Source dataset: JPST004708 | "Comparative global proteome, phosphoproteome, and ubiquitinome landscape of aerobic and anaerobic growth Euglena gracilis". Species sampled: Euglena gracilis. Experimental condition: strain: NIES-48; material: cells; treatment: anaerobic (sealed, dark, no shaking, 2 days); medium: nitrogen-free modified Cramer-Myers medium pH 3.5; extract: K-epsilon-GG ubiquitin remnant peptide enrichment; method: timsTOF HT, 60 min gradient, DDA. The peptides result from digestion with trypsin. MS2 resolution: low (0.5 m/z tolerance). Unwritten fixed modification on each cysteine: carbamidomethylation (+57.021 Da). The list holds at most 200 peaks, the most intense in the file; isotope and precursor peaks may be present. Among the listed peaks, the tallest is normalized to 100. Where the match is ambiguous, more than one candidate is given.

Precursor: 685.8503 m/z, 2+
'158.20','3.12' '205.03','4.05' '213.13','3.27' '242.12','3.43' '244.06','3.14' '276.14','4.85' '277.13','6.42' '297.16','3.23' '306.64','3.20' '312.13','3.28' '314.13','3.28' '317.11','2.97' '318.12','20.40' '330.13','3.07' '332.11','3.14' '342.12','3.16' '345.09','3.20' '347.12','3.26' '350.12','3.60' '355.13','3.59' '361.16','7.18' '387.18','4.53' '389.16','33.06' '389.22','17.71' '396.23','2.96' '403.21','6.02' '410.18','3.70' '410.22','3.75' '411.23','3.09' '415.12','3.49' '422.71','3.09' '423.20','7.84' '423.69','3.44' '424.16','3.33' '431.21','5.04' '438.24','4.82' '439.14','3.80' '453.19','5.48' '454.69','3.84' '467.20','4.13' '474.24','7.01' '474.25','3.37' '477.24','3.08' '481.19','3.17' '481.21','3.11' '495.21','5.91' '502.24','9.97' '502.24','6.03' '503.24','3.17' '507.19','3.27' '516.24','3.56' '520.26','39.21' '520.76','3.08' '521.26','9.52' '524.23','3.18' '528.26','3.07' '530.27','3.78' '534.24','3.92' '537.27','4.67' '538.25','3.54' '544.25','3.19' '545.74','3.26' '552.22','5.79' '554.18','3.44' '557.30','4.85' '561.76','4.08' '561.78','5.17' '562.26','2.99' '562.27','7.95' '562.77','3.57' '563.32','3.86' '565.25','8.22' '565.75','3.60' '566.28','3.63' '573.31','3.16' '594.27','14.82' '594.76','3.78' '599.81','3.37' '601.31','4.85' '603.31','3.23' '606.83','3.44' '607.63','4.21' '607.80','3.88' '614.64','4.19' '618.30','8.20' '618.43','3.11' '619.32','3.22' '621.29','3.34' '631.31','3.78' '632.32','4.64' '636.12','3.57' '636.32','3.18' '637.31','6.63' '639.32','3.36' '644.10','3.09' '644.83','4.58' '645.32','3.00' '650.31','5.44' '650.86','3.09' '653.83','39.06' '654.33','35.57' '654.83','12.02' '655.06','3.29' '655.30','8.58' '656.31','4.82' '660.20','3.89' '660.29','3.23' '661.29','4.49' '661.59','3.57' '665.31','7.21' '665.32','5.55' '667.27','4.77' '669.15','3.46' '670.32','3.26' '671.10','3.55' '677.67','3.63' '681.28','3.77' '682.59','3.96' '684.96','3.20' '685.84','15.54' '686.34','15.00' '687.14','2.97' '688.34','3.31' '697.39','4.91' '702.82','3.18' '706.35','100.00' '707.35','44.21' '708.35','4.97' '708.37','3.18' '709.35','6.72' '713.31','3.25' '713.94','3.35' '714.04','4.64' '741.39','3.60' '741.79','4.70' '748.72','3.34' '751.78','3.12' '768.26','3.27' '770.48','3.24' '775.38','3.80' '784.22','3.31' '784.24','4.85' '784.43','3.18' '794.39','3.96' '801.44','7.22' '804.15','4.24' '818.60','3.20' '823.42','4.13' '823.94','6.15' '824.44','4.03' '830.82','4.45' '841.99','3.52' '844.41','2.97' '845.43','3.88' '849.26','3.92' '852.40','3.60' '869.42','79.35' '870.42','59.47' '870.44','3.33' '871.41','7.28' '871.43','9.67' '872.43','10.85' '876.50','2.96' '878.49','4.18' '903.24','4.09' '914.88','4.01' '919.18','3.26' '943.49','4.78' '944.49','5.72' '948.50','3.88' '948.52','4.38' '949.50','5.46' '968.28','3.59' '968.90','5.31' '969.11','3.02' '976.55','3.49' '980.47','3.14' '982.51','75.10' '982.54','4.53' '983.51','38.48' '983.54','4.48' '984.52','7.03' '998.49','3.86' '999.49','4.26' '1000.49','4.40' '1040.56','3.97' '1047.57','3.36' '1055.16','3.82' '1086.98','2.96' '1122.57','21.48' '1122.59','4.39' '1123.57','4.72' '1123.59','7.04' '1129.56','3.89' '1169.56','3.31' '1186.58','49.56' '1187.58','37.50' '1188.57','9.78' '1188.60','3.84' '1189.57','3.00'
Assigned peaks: y2 +TR = 276.14, y4 +ML = 520.26, y5 +W = 706.35, y6 +Y = 869.42, y7 +L = 982.51, y8 +M[Oxidation] = 1129.56, y8^2 = 565.25, y9 +G = 1186.58, y9^2 = 594.27, b3 +AIG = 242.12, b5 +M[Oxidation]L = 502.24, b6 +Y = 665.31, a4 = 361.16, b4 or y3 = 389.16, y5 M+1 = 707.35, y9 M+1 = 1187.58
ID: AIGM[Oxidation]LYWMLTR
Assignment confidence: firm, 99%
Competing matches: none in contention
Mods: oxidation on M4; Monoisotopic mass: 1369.6886 Da; Precursor error: -1.9 ppm; Matched intensity: 34%; Bond coverage: 7 of 10; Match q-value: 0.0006